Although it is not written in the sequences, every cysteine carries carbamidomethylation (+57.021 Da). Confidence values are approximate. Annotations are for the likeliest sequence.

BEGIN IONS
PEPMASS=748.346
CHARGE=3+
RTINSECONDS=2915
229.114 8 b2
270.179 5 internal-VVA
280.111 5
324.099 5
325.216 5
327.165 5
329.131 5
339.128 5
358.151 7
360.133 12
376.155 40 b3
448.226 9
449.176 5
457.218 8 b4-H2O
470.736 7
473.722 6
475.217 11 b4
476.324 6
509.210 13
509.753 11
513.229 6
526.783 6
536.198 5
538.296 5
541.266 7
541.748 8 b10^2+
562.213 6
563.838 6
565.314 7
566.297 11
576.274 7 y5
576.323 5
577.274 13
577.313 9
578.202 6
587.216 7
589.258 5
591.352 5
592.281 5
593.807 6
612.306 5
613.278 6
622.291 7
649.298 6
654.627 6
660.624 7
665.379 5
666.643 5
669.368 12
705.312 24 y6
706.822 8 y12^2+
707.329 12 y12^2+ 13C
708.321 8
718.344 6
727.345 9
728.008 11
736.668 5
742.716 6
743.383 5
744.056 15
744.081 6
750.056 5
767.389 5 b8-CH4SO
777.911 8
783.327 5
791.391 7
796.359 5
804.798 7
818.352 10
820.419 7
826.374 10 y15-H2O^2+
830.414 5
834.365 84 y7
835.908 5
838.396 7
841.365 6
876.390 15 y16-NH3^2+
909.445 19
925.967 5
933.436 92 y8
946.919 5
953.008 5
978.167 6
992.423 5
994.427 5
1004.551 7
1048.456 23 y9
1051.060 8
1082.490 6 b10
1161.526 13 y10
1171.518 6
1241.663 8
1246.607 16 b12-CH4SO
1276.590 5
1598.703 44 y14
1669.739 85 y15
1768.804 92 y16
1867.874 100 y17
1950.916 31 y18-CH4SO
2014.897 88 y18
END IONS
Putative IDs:
1. DLM[Oxidation]VVAGEHNIDVEEGSEQR (confident, 99%)
Modified residues: oxidation on M3; Molecular formula: C91H147N27O37S; Intensity explained: 62%; Neutral mass: 2242.016 Da

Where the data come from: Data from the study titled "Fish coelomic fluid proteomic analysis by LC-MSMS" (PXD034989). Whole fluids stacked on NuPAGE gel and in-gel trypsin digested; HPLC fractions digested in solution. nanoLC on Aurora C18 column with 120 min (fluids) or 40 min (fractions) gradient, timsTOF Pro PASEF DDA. Digestion: trypsin. Spectra were acquired on timsTOF Pro.